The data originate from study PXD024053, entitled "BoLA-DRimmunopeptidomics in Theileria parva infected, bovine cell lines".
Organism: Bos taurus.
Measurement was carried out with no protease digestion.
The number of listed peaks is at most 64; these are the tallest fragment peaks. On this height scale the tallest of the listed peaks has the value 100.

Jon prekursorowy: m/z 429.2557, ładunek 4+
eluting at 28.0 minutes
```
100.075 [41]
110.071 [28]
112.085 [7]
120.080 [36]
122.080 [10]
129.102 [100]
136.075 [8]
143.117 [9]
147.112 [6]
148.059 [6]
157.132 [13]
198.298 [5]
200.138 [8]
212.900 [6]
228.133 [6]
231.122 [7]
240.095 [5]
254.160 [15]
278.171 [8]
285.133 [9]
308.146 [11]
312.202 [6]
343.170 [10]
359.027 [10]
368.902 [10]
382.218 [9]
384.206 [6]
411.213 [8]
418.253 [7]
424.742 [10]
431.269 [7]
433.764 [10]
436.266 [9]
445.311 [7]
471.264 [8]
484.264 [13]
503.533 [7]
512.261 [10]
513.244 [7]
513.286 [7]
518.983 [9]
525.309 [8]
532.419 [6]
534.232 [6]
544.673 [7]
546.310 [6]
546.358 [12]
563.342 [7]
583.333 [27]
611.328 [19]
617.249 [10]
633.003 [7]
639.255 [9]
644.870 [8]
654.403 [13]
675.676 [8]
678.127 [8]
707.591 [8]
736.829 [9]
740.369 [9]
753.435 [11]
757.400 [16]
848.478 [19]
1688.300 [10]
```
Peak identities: y1 147.112 | y4 445.311 | y5 546.358 | y8 848.478 | y8(2+) 424.742 | b4 436.266 | b5 583.333 | b7 753.435 | b8(2+) 433.764 | y1-H2O 129.102 | b4-H2O 418.253 | a2 143.117 | internal AKHF 484.264 | imm H 110.071 | imm F 120.080
First choice: VAKHFVALSTNTAKVK
Confidence in the match: 90%
Modifications: none
Elemental formula: C78H132N22O21
Calculated monoisotopic mass: 1712.9937 Da
Intensity explained: 40%
Bond coverage: 7 of 15
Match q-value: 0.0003
Observed mass: 1712.994 Da
Stretches of unproven order: V1-H4, V6-A7, S9-N11, A13-V15